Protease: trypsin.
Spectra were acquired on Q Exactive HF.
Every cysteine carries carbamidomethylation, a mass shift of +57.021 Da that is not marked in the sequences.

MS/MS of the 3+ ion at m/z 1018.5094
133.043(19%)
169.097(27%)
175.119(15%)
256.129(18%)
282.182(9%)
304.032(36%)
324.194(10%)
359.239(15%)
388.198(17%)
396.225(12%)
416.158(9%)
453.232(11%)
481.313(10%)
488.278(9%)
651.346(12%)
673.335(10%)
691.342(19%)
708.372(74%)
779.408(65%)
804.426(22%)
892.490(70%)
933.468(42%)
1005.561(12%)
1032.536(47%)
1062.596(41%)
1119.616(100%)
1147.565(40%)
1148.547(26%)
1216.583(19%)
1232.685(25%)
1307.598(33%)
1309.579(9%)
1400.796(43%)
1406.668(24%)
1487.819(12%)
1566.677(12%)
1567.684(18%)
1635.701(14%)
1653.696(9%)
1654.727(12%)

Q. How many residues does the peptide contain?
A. It contains 28 residues.

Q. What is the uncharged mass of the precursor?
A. 3052.506 Da, where the mass equals 3 times (m/z − 1.00728).

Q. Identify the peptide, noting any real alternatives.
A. [Gln->pyro-Glu]-QILESHIEVDCVCSPALGGILAGYELAR
P(correct): 0.99

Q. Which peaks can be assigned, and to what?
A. 133.043 [C(cam) immonium]; 169.097 [internal PA]; 175.119 [y(1)]; 256.129 [internal SPA]; 282.182 [internal PAL]; 359.239 [y(3)]; 396.225 [internal PALGG]; 416.158 [internal CSPA]; 488.278 [y(4)]; 651.346 [y(5)]; 673.335 [b(6)-H2O]; 691.342 [b(6)]; 708.372 [y(6)]; 779.408 [y(7)]; 804.426 [b(7)]; 892.490 [y(8)]; 933.468 [b(8)]; 1005.561 [y(9)]; 1032.536 [b(9)]; 1062.596 [y(10)]; 1119.616 [y(11)]; 1147.565 [b(10)]; 1232.685 [y(12)]; 1307.598 [b(11)]; 1400.796 [y(14)]; 1406.668 [b(12)]; 1487.819 [y(15)]; 1566.677 [b(13)]; 1567.684 [b(13) isotope]; 1635.701 [b(14)-H2O]

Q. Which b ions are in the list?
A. b6, b7, b8, b9, b10, b11, b12 and b13.